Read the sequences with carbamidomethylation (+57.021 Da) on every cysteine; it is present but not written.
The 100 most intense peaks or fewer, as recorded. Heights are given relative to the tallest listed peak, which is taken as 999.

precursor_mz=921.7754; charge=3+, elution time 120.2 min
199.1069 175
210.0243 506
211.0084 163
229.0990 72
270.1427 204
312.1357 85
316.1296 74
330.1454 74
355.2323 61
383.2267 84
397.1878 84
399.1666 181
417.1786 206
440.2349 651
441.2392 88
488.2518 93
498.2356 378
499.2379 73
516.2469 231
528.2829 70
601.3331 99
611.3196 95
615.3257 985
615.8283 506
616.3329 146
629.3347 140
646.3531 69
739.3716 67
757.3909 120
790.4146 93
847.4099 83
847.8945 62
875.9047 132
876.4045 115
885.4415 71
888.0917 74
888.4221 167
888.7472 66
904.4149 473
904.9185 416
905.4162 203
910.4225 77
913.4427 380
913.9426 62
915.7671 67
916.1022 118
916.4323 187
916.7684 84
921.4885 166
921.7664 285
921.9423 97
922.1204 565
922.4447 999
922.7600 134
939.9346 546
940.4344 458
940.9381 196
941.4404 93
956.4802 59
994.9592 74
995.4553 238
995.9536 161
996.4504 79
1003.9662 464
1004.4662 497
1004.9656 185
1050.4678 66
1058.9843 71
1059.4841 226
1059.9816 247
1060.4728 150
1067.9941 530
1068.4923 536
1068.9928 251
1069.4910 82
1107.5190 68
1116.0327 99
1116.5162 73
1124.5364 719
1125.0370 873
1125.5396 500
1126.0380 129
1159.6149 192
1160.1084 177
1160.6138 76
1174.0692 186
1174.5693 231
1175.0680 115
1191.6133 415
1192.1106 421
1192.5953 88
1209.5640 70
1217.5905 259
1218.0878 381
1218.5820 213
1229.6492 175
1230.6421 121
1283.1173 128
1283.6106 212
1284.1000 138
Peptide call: TPMSVLQQAGGSMMDGPGPRIPDHQR (very high, 99%)
Elemental formula: C114H187N37O37S3; Theoretical neutral mass: 2762.3051 Da; Precursor mass error: -0.3 ppm; Explained intensity: 73%; Bonds covered: 12 of 25; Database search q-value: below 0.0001; Source protein: Serine/arginine repetitive matrix protein 2 (SRRM2, Q9UQ35); Protein positions: 2144-2169; Order taken from the database: G11-D15, G16-D23, H24-R26
Fragment matches: 440.23 y3, 1229.65 y11, 615.33 y11++, 875.90 y16++, 904.41 y17++, 939.93 y18++, 1003.97 y19++, 1067.99 y20++, 1124.54 y21++, 1174.07 y22++, 1217.59 y23++, 1283.12 y24++, 888.09 y25+++, 199.11 b2, 330.15 b3, 417.18 b4, 516.25 b5, 629.33 b6, 757.39 b7, 885.44 b8, 956.48 b9, 994.96 y19-H2O++, 995.46 y19-NH3++, 1058.98 y20-H2O++, 1059.48 y20-NH3++, 1116.03 y21-NH3++, 312.14 b3-H2O, 399.17 b4-H2O, 498.24 b5-H2O, 611.32 b6-H2O, 739.37 b7-H2O, 488.25 a5, 601.33 a6, 915.77 p-H2O+++, 921.77 p+++, 229.10 int PM, 316.13 int PMS, 528.28 int PMSVL, 441.24 y3 M+1, 499.24 b5-H2O M+1, 615.83 y11++ M+1, 616.33 y11++ M+2, 876.40 y16++ M+1, 888.42 y25+++ M+1, 904.92 y17++ M+1, 905.42 y17++ M+2, 916.10 p-H2O+++ M+1, 916.43 p-H2O+++ M+2, 916.77 p-H2O+++ M+3, 940.43 y18++ M+1, 940.94 y18++ M+2, 941.44 y18++ M+3, 995.95 y19-NH3++ M+1, 996.45 y19-NH3++ M+2, 1004.47 y19++ M+1, 1004.97 y19++ M+2, 1059.98 y20-NH3++ M+1, 1068.49 y20++ M+1, 1068.99 y20++ M+2, 1069.49 y20++ M+3, 1125.04 y21++ M+1, 1125.54 y21++ M+2, 1126.04 y21++ M+3, 1174.57 y22++ M+1, 1175.07 y22++ M+2, 1218.09 y23++ M+1, 1218.58 y23++ M+2, 1230.64 y11 M+1, 1283.61 y24++ M+1

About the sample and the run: The study's record names Homo sapiens and Mus musculus. The digesting enzyme was trypsin. The experiment used Q Exactive as its mass spectrometer.